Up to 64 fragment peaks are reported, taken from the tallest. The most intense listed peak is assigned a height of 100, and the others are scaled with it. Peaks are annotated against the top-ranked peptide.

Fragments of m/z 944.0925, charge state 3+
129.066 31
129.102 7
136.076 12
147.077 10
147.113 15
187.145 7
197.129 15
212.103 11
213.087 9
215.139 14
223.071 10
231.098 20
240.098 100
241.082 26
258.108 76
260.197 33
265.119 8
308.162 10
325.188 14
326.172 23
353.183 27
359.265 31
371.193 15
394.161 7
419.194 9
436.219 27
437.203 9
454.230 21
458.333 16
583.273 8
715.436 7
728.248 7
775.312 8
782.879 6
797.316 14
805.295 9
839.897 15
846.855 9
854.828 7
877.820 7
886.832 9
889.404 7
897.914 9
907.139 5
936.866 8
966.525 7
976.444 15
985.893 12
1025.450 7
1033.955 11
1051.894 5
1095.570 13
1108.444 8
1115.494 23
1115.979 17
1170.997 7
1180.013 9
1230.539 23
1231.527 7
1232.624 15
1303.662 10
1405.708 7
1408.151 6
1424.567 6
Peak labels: 147.113 is y(1) +K, 260.197 is y(2) +L, 359.265 is y(3) +V, 458.333 is y(4) +V, 715.436 is y(6) +QE, 966.525 is y(8) +HN, 1095.570 is y(9) +E, 1232.624 is y(10) +H, 1303.662 is y(11) +A, 782.879 is y(13)^2+ +C[Carbamidomethyl]T, 839.897 is y(14)^2+ +N, 976.444 is y(17)^2+ +GTD, 1033.955 is y(18)^2+ +N[Deamidated], 1115.494 is y(19)^2+ +Y, 1180.013 is y(20)^2+ +E, 1230.539 is y(21)^2+ +T, 258.108 is b(2) +EQ, 371.193 is b(3) +L, 129.102 is y(1)-H2O, 1025.450 is y(18)-NH3^2+, 1170.997 is y(20)-H2O^2+, 240.098 is b(2)-H2O, 241.082 is b(2)-NH3, 353.183 is b(3)-H2O, 454.230 is b(4)-H2O, 583.273 is b(5)-H2O, 187.145 is internal LT-CO, 197.129 is internal LT-H2O, 213.087 is internal TE-H2O, 215.139 is internal LT, 231.098 is internal TE, 394.161 is internal TEY, 136.076 is Imm-Y
Shortlist: {"EQLTEYN[Deamidated]GTDNC[Carbamidomethyl]TAHEHNQEVVLK": 0.98}
PTMs: deamidation on N7 and carbamidomethylation on C12 | Elemental formula: C117H180N34O46S | Theoretical neutral mass: 2829.2512 Da | Error: +1.6 ppm | Observed mass: 2829.256 Da | Order not shown by the fragments: E1-Q2, G8-D10, C12-T13, H17-N18, Q19-E20

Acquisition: The sample originates from Homo sapiens. The sample: clinical group: histologically normal; time: adult; material: testis; extract: basic reversed-phase peptide fractionation; method: basic reversed-phase fractionation, LTQ Orbitrap Elite; fraction: 16. The enzyme used for digestion was trypsin. Precursors were fragmented using HCD.